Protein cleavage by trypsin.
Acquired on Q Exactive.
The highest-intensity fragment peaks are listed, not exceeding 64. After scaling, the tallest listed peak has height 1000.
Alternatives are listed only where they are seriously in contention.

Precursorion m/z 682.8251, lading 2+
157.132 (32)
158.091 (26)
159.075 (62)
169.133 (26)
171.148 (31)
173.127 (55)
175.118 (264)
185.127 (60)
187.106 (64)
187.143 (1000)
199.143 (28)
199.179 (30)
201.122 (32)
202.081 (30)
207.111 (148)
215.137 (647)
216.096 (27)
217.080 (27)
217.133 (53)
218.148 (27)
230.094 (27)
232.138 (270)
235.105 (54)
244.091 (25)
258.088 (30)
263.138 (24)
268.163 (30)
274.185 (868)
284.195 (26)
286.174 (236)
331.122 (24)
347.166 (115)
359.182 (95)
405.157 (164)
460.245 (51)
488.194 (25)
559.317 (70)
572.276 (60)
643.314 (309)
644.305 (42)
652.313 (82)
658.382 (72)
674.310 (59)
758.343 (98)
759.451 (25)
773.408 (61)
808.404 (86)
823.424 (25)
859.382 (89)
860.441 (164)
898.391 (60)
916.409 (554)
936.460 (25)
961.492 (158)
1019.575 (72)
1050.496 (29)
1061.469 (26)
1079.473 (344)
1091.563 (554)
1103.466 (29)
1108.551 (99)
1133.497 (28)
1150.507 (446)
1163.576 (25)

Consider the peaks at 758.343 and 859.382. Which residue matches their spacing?
Measured gap 101.039 versus residue mass 101.048: a match to threonine (T).

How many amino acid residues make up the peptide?
The peptide is 12 residues long.

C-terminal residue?
Arginine, i.e. R.

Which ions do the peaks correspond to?
mz,ion
175.12,y_1 +R
572.28,y_4 +SFY
643.31,y_5 +A
758.34,y_6 +D
859.38,y_7 +T
916.41,y_8 +G
1079.47,y_9 +Y
1150.51,y_10 +A
215.14,b_2 +TL
286.17,b_3 +A
158.09,y_1-17
898.39,y_8-18
1061.47,y_9-18
268.16,b_3-18
187.14,a_2
674.31,precursor-17^2
157.13,LA-28 internal
159.08,GT internal
185.13,LA internal
207.11,AY-28 internal
217.08,TD internal
235.11,AY internal

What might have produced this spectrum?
{"TLAYGTDASFYR": 0.99}

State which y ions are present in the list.
y1, y4, y5, y6, y7, y8, y9 and y10.

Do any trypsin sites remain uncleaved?
It has none.

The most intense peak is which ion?
The ion a_2 gives the peak at m/z 187.143; it corresponds to the first 2 residues (TL), charge 1+, minus CO.